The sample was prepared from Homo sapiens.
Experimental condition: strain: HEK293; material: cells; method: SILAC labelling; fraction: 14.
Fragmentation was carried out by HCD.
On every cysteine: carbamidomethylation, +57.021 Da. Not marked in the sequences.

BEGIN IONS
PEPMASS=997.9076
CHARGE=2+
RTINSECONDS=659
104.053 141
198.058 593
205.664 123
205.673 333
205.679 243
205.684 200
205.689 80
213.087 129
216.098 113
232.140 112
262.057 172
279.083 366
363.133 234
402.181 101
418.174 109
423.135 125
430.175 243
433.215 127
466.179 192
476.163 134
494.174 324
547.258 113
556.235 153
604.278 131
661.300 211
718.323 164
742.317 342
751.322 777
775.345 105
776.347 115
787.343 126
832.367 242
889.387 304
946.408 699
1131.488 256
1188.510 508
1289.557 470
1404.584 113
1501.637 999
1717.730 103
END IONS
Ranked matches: {"MM(ox)SGAPDTGGQGGGGGGGGGGGSGR": "likely", "M(ox)MSGAPDTGGQGGGGGGGGGGGSGR": "long shot"}
Observed mass: 1993.801 Da
What each peak is, taking the likeliest candidate: Imm-M (104.053), int PD (213.087), int SGA (216.098), y2 (232.140), b2 (279.083), int M(ox)SGA (363.133), b4 (423.135), b5-CH4SO (430.175), y5 (433.215), a5 (466.179), b5-H2O (476.163), b5 (494.174), y7 (547.258), int PDTGGQ (556.235), y8 (604.278), y9 (661.300), y10 (718.323), y20-H2O^2 (742.317), y20^2 (751.322), y11 (775.345), y12 (832.367), y13 (889.387), y14 (946.408), y16 (1131.488), y17 (1188.510), y18 (1289.557), y19 (1404.584), y20 (1501.637)